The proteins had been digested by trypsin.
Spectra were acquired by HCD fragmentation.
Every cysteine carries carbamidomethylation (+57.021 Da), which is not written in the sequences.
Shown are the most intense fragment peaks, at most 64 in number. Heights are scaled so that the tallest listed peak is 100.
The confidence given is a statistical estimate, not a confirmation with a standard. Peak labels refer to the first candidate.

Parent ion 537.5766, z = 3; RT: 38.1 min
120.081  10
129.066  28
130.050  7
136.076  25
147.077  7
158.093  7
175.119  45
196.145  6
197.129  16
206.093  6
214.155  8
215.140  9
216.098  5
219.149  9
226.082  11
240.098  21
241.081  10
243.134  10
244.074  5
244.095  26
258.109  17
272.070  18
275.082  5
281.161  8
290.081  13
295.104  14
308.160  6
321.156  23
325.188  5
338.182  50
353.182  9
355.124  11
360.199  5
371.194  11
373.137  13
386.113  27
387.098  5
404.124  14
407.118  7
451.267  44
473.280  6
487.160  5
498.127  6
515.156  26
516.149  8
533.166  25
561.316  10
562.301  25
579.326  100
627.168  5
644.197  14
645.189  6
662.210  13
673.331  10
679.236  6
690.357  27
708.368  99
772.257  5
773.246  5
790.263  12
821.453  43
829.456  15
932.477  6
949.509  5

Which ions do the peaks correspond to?
y1+ 175.119, y2+ 338.182, y3+ 451.267, y4+ 579.326, y5+ 708.368, y6+ 821.453, y7+ 949.509, b2+ 290.081, b3+ 404.124, b4+ 533.166, b5+ 662.210, b6+ 790.263, y1-NH3+ 158.093, y2-NH3+ 321.156, y4-H2O+ 561.316, y4-NH3+ 562.301, y5-H2O+ 690.357, y7-NH3+ 932.477, b2-H2O+ 272.070, b3-H2O+ 386.113, b3-NH3+ 387.098, b4-H2O+ 515.156, b5-H2O+ 644.197, b5-NH3+ 645.189, b6-H2O+ 772.257, b6-NH3+ 773.246, internal LE-CO 215.140, internal NE-CO 216.098, internal NE-H2O 226.082, internal EQ-H2O 240.098, internal LE 243.134, internal NE 244.095, internal EQ 258.109, internal CN 275.082, internal EQL-H2O 353.182, internal NEE-H2O 355.124, internal EQL 371.194, internal NEE 373.137, Y immonium 136.076

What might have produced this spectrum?
- ECNEEQLEQIYR - 0.99